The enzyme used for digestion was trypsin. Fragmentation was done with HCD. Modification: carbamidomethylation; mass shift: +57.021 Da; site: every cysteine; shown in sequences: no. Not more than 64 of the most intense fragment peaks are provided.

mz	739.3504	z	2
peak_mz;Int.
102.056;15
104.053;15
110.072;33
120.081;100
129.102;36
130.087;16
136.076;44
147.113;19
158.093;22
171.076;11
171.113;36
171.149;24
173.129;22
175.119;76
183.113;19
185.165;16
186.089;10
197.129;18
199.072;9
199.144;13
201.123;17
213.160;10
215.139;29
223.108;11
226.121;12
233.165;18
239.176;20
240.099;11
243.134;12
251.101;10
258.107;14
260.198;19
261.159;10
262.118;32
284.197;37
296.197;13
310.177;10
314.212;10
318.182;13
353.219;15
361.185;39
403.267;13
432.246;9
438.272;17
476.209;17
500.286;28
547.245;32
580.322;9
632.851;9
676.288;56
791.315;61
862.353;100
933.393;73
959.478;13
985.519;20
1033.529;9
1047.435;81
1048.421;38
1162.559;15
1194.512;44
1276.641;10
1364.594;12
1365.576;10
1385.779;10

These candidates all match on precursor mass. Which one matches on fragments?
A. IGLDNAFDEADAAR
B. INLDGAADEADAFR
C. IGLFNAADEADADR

Option: C; peptide: IGLFNAADEADADR.

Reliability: 0.99
Assignments: imm. E 102.056; imm. F 120.081; y1-17 158.093; b2 171.113; y1 175.119; internal-NA 186.089; internal-LF-28 233.165; internal-AAD 258.107; internal-LF 261.159; internal-FN 262.118; b3 284.197; internal-GLF 318.182; y3 361.185; y4 476.209; y5 547.245; y6 676.288; y7 791.315; y8 862.353; y9 933.393; y10 1047.435; y11 1194.512; y13 1364.594